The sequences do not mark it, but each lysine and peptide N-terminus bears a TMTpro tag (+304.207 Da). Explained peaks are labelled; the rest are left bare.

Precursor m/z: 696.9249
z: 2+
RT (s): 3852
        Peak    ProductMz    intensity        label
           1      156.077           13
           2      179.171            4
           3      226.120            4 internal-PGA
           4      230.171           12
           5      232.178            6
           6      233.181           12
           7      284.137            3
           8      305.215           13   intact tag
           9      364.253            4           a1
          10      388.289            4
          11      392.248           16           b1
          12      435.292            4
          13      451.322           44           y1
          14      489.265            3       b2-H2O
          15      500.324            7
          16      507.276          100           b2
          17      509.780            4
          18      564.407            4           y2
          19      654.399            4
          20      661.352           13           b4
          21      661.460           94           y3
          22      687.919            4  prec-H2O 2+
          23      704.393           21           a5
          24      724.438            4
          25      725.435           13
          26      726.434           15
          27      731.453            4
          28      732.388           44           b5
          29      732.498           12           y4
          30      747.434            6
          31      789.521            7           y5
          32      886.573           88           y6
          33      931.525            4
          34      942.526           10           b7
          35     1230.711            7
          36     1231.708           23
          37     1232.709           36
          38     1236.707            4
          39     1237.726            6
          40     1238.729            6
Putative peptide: SDPGAPIK
Confidence: 0.99
Chemical formula: C50[13C]14H107N11[15N]4O18 | Precursor mass error: +5.9 ppm | Intensity explained: 71% | Bonds covered: 7 of 7 | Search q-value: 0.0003 | Source protein: Myosin phosphatase Rho-interacting protein (Mprip, Q5SWZ5) | Species: Mus musculus | Observed mass: 1391.835 Da

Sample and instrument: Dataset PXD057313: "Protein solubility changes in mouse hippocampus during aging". The specimen is from Mus musculus. Conditions of this sample: run type: fraction series; material: hippocampus; fraction: 40. Digestion protease: trypsin. How were the spectra acquired? On Orbitrap Exploris 480, using HCD.